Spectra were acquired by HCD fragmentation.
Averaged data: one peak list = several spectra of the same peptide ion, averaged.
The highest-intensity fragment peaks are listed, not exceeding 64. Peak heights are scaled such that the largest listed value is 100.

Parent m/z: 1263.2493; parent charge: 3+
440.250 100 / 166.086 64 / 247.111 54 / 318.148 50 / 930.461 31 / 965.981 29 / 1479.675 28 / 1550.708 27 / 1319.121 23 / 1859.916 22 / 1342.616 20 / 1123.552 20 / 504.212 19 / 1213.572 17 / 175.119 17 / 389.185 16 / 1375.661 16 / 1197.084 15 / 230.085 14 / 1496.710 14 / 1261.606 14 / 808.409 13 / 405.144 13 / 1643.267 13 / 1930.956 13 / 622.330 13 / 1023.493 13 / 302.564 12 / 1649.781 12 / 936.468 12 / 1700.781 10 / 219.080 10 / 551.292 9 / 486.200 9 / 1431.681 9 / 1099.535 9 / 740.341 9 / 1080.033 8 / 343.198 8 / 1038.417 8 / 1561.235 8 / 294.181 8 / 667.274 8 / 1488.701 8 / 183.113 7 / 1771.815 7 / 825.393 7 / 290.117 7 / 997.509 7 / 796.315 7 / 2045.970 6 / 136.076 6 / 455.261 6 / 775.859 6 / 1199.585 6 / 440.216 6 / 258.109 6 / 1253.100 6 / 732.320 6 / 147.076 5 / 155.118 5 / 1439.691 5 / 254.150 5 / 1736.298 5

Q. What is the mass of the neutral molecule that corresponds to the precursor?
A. M = (m/z − 1.00728) × 3 = 3786.726 Da.

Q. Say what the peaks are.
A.
mz,ion
175.119,y1
551.292,y4
622.330,y5
808.409,y6
936.468,y7
1099.535,y8
1213.572,y9
1342.616,y10
1479.675,y11
740.341,y11^2
1550.708,y12
775.859,y12^2
1649.781,y13
825.393,y13^2
1859.916,y15
930.461,y15^2
1930.956,y16
965.981,y16^2
2045.970,y17
1023.493,y17^2
1080.033,y18^2
1123.552,y19^2
1197.084,y20^2
1261.606,y21^2
1319.121,y22^2
1375.661,y23^2
1439.691,y24^2
1496.710,y25^2
1561.235,y26^2
247.111,b2
318.148,b3
389.185,b4
504.212,b5
667.274,b6
796.315,b7
1038.417,b9
1253.100,y21-NH3^2
183.113,b2-CH4SO
254.150,b3-CH4SO
440.216,b5-CH4SO
486.200,b5-H2O
732.320,b7-CH4SO
219.080,int. M[+15.9949]A
258.109,int. AAD
290.117,int. M[+15.9949]AA
405.144,int. M[+15.9949]AAD
136.076,imm(Y)

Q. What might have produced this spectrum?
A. VM[+15.9949]AADYENQLDEFSLDAPIVAHENYQWANYVR
ID confidence: 0.99

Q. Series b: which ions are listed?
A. b2, b3, b4, b5, b6, b7 and b9.

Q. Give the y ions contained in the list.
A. y1, y4, y5, y6, y7, y8, y9, y10, y11, y12, y13, y15, y16, y17, y18, y19, y20, y21, y22, y23, y24, y25 and y26.